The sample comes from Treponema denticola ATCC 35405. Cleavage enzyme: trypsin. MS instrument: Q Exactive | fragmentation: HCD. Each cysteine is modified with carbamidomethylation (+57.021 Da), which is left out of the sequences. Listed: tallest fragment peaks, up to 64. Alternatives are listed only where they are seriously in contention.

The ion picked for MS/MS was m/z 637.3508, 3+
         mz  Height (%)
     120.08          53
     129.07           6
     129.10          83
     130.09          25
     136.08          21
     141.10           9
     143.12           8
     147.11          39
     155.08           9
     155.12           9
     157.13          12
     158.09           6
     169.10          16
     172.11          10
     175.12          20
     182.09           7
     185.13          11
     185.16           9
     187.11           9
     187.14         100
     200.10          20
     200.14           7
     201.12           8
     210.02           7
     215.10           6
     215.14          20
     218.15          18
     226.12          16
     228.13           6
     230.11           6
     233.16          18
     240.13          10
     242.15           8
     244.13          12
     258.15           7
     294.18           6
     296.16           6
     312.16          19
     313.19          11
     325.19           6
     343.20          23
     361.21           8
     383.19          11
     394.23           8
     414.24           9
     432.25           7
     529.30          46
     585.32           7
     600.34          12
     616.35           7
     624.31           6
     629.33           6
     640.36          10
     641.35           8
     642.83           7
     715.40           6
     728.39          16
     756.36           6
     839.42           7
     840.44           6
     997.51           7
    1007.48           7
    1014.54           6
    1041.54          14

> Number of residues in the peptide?
20 residues.

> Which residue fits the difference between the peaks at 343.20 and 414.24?
Taking the difference yields 71.04, in agreement with alanine (A), residue mass 71.04.

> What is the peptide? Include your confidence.
* TLQAIVDKGGAQGAAPAE(+14.02)AK (0.90)

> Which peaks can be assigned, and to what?
m/z 147.11: y_1 +K
m/z 218.15: y_2 +A
m/z 361.21: y_3 +E(+14.02)
m/z 432.25: y_4 +A
m/z 529.30: y_5 +P
m/z 600.34: y_6 +A
m/z 728.39: y_8 +GA
m/z 1041.54: y_12
m/z 585.32: y_13++ +K
m/z 642.83: y_14++ +D
m/z 215.14: b_2 +TL
m/z 343.20: b_3 +Q
m/z 414.24: b_4 +A
m/z 129.10: y_1-H2O
m/z 130.09: y_1-NH3
m/z 200.14: y_2-H2O
m/z 201.12: y_2-NH3
m/z 839.42: y_9-NH3
m/z 325.19: b_3-H2O
m/z 187.14: a_2
m/z 200.10: internal GAA
m/z 240.13: internal AAP
m/z 312.16: internal PAE(+14.02)
m/z 313.19: internal LQA
m/z 383.19: internal APAE(+14.02)

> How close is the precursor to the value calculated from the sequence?
Theoretical m/z = 637.3496, thus error = +1.9 ppm.

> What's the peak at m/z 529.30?
The peak at m/z 529.30 is y_5: the last 5 residues (PAEAK), charge 1+.

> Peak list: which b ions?
b2, b3 and b4.